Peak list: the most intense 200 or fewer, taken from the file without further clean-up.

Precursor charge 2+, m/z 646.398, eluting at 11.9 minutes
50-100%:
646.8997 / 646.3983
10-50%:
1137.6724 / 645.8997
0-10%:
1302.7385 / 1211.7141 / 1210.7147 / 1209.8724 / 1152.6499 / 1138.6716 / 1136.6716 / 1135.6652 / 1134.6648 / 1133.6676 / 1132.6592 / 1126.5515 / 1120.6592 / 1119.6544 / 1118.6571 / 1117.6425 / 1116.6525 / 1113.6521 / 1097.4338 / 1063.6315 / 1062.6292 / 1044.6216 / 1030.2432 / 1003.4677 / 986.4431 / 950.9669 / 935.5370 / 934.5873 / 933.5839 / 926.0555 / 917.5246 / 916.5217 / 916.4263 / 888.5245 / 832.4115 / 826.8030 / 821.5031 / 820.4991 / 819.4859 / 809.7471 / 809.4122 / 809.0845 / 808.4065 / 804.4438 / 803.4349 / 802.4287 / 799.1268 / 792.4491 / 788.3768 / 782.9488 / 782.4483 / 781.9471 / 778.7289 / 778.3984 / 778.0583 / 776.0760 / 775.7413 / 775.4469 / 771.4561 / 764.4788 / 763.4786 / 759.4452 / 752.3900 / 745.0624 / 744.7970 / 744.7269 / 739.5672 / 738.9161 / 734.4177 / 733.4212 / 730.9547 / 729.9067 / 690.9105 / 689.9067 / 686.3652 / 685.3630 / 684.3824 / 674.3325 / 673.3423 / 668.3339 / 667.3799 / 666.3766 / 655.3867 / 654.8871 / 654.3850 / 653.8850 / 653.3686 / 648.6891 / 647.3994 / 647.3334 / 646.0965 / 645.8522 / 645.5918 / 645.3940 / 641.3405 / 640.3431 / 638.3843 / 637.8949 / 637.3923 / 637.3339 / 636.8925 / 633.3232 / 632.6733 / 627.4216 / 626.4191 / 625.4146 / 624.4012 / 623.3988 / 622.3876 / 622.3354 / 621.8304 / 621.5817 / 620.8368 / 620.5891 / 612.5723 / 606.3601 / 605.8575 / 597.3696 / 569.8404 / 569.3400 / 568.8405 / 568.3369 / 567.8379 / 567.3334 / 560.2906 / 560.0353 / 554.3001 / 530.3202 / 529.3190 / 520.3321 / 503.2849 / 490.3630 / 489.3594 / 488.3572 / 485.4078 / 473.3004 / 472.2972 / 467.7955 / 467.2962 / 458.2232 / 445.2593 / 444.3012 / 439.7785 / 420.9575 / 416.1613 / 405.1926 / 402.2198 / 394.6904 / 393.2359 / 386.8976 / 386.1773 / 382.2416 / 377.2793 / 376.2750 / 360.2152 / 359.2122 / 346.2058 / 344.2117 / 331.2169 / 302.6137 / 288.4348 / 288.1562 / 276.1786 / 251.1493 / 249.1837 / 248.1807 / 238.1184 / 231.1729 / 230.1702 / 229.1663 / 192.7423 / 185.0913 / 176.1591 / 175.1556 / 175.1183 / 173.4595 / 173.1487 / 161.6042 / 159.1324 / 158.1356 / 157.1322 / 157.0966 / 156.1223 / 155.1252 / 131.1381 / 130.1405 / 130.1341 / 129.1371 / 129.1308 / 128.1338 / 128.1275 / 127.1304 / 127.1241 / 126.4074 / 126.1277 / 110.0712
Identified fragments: y(1)+ (376.28), y(2)+ (489.36), y(3)+ (626.42), y(4)+ (763.48), y(4)++ (382.24), y(5)+ (820.50), y(6)+ (933.58), y(6)++ (467.30), b(1)+ (359.21), b(2)+ (472.30), b(3)+ (529.32), b(4)+ (666.38), b(5)+ (803.43), b(5)++ (402.22), b(6)+ (916.52), a(1)+ (331.22), a(2)+ (444.30), a(4)+ (638.38), a(5)+ (775.45), a(6)+ (888.52), p-H2O++ (637.39), p++ (646.40), internal HL (251.15), imm. H (110.07), whole tag (230.17), reporter (126.13), reporter (127.12), reporter (127.13), reporter (128.13), reporter (128.13), reporter (129.13), reporter (129.14), reporter (130.13), reporter (130.14), reporter (131.14), whole tag isotope (231.17), b(1)+ isotope (360.22), y(1)+ isotope (377.28), y(6)++ isotope (467.80), b(2)+ isotope (473.30), y(2)+ isotope (490.36), b(3)+ isotope (530.32), y(3)+ isotope (627.42), p-H2O++ isotope (637.89), p++ isotope (646.90), p++ 2nd isotope (647.40), b(4)+ isotope (667.38), y(4)+ isotope (764.48), b(5)+ isotope (804.44), y(5)+ isotope (821.50), b(6)+ isotope (917.52), y(6)+ isotope (934.59)
Possible peptides:
#1 [TMT6plex]-EIGHHLK[TMT6plex] (confidence 0.99)
Modified residues: a TMT 6/10/11-plex tag on the N-terminus and a TMT 6/10/11-plex tag on K7; Matched intensity: 69%; Bond coverage: 6 of 6; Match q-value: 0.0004; Measured neutral mass: 1290.781 Da

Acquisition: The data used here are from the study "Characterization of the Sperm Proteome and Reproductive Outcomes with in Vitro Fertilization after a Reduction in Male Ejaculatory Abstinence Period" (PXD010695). Sample species: Homo sapiens. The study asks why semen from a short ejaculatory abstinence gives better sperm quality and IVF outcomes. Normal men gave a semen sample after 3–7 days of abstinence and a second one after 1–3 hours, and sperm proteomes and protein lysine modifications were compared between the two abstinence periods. Recorded for this sample: material: sperm from semen; clinical group: normal. The protease here was trypsin. The measurements used Orbitrap Fusion as the mass spectrometer and HCD for fragmentation.